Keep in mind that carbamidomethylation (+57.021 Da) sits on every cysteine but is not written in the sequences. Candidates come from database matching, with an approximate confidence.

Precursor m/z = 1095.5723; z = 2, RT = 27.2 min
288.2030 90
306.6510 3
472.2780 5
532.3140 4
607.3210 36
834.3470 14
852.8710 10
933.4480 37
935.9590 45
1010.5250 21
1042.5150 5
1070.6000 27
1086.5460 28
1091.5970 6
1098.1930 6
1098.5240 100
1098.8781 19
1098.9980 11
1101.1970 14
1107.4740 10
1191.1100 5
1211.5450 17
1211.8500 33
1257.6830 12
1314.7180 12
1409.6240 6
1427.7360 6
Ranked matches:
- LGPHAGDVEGHLSFLEKDLR (prob. 60%)
- something unlisted (prob. 40%)
Measured neutral mass: 2189.130 Da
Fragment matches:
288.20  y2
933.45  b10
1086.55  parent-H2O^2+
1010.53  y18^2+
1314.72  y11
1257.68  y10

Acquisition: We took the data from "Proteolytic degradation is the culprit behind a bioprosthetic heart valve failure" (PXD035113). Source species: Homo sapiens. Leaflet tissue homogenised in T-PER with protease inhibitors, acetone precipitation, urea, DTT/iodoacetamide, trypsin digestion, C18 ZipTip desalting; nanoUHPLC C18 (Bruker Fifteen column), timsTOF Pro DDA-PASEF, positive mode. Cleaved with trypsin.